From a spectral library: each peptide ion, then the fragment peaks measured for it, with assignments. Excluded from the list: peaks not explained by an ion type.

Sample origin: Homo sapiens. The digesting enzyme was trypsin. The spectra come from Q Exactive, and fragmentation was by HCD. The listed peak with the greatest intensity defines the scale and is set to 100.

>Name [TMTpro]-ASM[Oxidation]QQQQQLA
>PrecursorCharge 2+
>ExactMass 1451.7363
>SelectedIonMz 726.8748
| Product m/z | RA | ion |
| ----- | ----- | ----- |
| 101.07 | 91 | imm Q |
| 203.14 | 12 | y(2) |
| 305.21 | 21 | intact tag |
| 313.19 | 21 | y(3)-18 |
| 348.26 | 16 | a(1) |
| 376.25 | 82 | b(1) |
| 385.18 | 13 | int QQQ |
| 445.27 | 32 | b(2)-18 |
| 463.28 | 80 | b(2) |
| 546.32 | 42 | b(3)-64 |
| 592.31 | 13 | b(3)-18 |
| 610.32 | 100 | b(3) |
| 674.38 | 49 | b(4)-64 |
| 710.38 | 16 | a(4) |
| 738.38 | 77 | b(4) |
| 802.44 | 46 | b(5)-64 |
| 838.44 | 13 | a(5) |
| 866.44 | 51 | b(5) |
| 930.50 | 20 | b(6)-64 |
| 994.50 | 17 | b(6) |
END
How sure: secure, 99%

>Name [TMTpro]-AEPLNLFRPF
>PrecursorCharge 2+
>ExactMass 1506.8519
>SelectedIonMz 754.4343
| Product m/z | RA | ion |
| ----- | ----- | ----- |
| 112.09 | 16 | imm R-17 |
| 120.08 | 100 | imm F |
| 263.14 | 40 | y(2) |
| 305.21 | 34 | intact tag |
| 325.19 | 43 | int PLN |
| 348.26 | 13 | a(1) |
| 376.25 | 35 | b(1) |
| 402.21 | 16 | y(3)-17 |
| 419.24 | 11 | y(3) |
| 438.27 | 20 | int PLNL |
| 477.30 | 10 | a(2) |
| 505.29 | 65 | b(2) |
| 623.37 | 14 | b(8)^2 |
| 715.43 | 17 | b(4) |
| 741.44 | 10 | int PLNLFR |
| 776.41 | 10 | y(6)-17 |
| 829.47 | 30 | b(5) |
| 942.56 | 11 | b(6) |
| 1003.57 | 98 | y(8) |
| 1132.62 | 12 | y(9) |
END
How sure: secure, 99%

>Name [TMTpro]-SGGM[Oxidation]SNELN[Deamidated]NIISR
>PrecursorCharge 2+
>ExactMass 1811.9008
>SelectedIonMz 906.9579
| Product m/z | RA | ion |
| ----- | ----- | ----- |
| 112.09 | 2 | imm R-17 |
| 158.09 | 2 | y(1)-17 |
| 175.12 | 13 | y(1) |
| 200.14 | 4 | int NI-28 |
| 201.12 | 1 | int IS |
| 228.13 | 5 | int NI |
| 230.08 | 3 | int N[Deamidated]N |
| 245.12 | 5 | y(2)-17 |
| 262.15 | 5 | y(2) |
| 305.21 | 3 | intact tag |
| 341.22 | 2 | int NII |
| 343.16 | 4 | int LN[Deamidated]N |
| 358.21 | 4 | y(3)-17 |
| 364.25 | 4 | a(1) |
| 375.23 | 3 | y(3) |
| 392.25 | 7 | b(1) |
| 449.27 | 2 | b(2) |
| 488.32 | 3 | y(4) |
| 506.29 | 3 | b(3) |
| 584.35 | 3 | y(5)-18 |
| 585.33 | 6 | y(5)-17 |
| 589.33 | 2 | b(4)-64 |
| 602.36 | 100 | y(5) |
| 653.32 | 1 | b(4) |
| 676.36 | 2 | b(5)-64 |
| 699.38 | 4 | y(6)-18 |
| 700.36 | 3 | y(6)-17 |
| 717.39 | 22 | y(6) |
| 790.40 | 3 | b(6)-64 |
| 830.47 | 7 | y(7) |
| 874.96 | 26 | p-64^2 |
| 919.44 | 7 | b(7)-64 |
| 959.51 | 1 | y(8) |
| 983.44 | 3 | b(7) |
| 1032.53 | 4 | b(8)-64 |
| 1073.56 | 6 | y(9) |
| 1147.55 | 7 | b(9)-64 |
| 1160.59 | 5 | y(10) |
| 1261.60 | 1 | b(10)-64 |
| 1357.67 | 3 | y(13)-64 |
END
How sure: secure, 99%